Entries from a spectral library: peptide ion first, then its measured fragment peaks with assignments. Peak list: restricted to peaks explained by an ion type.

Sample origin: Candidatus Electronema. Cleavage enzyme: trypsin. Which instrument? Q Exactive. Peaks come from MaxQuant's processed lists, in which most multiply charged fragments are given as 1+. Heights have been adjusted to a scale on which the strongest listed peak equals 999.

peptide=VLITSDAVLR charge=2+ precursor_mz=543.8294
86.10 [999] [immonium L/I] 143.12 [22] [int. AV-CO] 158.09 [24] [y1-NH3] 171.08 [13] [int. TS-H2O] 171.11 [10] [int. AV]
175.12 [199] [y1] 185.16 [727] [a2] 187.07 [12] [int. DA] 187.14 [74] [int. IT-CO] 189.09 [11] [int. TS]
197.13 [21] [int. IT-H2O] 199.18 [96] [int. LI-CO] 213.16 [446] [b2] 215.14 [70] [int. IT] 227.17 [29] [int. LI]
271.17 [49] [y2-NH3] 274.10 [21] [int. SDA] 286.14 [15] [int. DAV] 288.20 [24] [y2] 304.11 [11] [int. TSD]
326.24 [11] [b3] 370.24 [16] [y3-NH3] 373.17 [14] [int. SDAV] 375.15 [41] [int. TSDA] 387.27 [20] [y3]
458.31 [305] [y4] 573.33 [62] [y5] 660.36 [270] [y6] 743.39 [33] [y7-H2O] 761.41 [594] [y7]
856.48 [32] [y8-H2O] 874.49 [395] [y8] 987.58 [47] [y9]
Confidence in the match: 0.99

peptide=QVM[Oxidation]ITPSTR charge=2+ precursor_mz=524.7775
74.06 [204] [immonium T] 84.05 [270] [immonium Q-NH3] 86.10 [999] [immonium L/I] 101.07 [140] [a1] 112.09 [59] [immonium R-NH3]
158.09 [34] [y1-NH3] 175.12 [334] [y1] 200.14 [256] [a2] 210.12 [116] [b2-H2O] 228.13 [50] [b2]
276.17 [28] [y2] 311.17 [30] [b3-CH4SO] 358.14 [311] [b3-NH3] 443.22 [54] [y4-NH3] 460.25 [310] [y4]
515.77 [54] [precursor-H2O^2] 561.30 [174] [y5] 674.38 [265] [y6]
Confidence in the match: 0.99

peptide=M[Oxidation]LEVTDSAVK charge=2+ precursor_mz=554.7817
84.05 [243] [immonium E-H2O] 84.08 [363] [immonium K-NH3] 86.10 [999] [immonium L/I] 102.06 [214] [immonium E] 129.10 [491] [y1-H2O]
130.09 [243] [y1-NH3] 147.11 [412] [y1] 197.13 [198] [b2-CH4SO] 233.13 [657] [a2] 246.18 [99] [y2]
261.13 [236] [b2] 317.22 [66] [y3] 326.17 [106] [b3-CH4SO] 390.17 [157] [b3] 404.25 [173] [y4]
620.32 [199] [y6] 719.39 [93] [y7] 799.38 [29] [b8-CH4SO] 830.42 [59] [y8-H2O] 848.44 [95] [y8]
Confidence in the match: 0.99

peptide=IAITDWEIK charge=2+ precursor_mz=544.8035
84.04 [23] [immonium E-H2O] 84.08 [27] [immonium K-NH3] 86.10 [999] [immonium L/I] 129.10 [67] [y1-H2O] 130.09 [104] [y1-NH3]
147.11 [56] [y1] 157.13 [216] [a2] 159.09 [59] [immonium W] 185.13 [149] [b2] 260.20 [44] [y2]
371.23 [26] [y3-H2O] 389.24 [12] [y3] 403.16 [18] [int. TDW] 431.16 [17] [int. DWE] 532.20 [53] [int. TDWE]
575.32 [18] [y4] 690.34 [10] [y5] 791.39 [75] [y6] 904.47 [11] [y7]
Confidence in the match: 0.99